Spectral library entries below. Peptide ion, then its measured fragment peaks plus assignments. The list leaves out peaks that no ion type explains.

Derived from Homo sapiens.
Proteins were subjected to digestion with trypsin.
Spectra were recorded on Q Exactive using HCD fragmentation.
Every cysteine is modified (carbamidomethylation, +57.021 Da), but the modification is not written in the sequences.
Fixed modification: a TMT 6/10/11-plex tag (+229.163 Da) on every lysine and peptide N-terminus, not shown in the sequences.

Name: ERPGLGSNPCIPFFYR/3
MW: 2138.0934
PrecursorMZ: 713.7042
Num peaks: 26
120.08 34 imm F
136.08 22 imm Y
158.09 14 y1-NH3+
175.12 46 y1+
217.13 15 int. PF-CO
230.10 14 int. PC-CO
230.17 61 cleaved tag
245.13 21 int. PF
258.09 23 int. PC
321.16 6 y2-NH3+
338.18 11 y2+
359.21 6 b1+
392.20 13 int. PFF
498.29 17 b2-NH3+
520.79 40 b8++
632.32 17 y4+
649.33 33 b10++
652.36 11 b4-NH3+
705.87 17 b11++
729.37 100 y5+
827.93 14 b13++
842.45 25 y6+
1002.49 13 y7+
1012.57 11 a8+
1040.57 22 b8+
1099.54 34 y8+
How sure: 99%

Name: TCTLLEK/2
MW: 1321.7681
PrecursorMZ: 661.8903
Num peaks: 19
230.17 100 cleaved tag
303.22 12 a1+
331.22 19 b1+
376.28 53 y1+
463.25 7 a2+
491.25 14 b2+
505.32 25 y2+
564.30 13 a3+
592.30 29 b3+
618.40 25 y3+
652.89 10 p-H2O++
677.38 15 a4+
705.38 35 b4+
731.49 16 y4+
790.47 5 a5+
818.47 25 b5+
832.54 8 y5+
947.51 21 b6+
992.56 17 y6+
How sure: 99%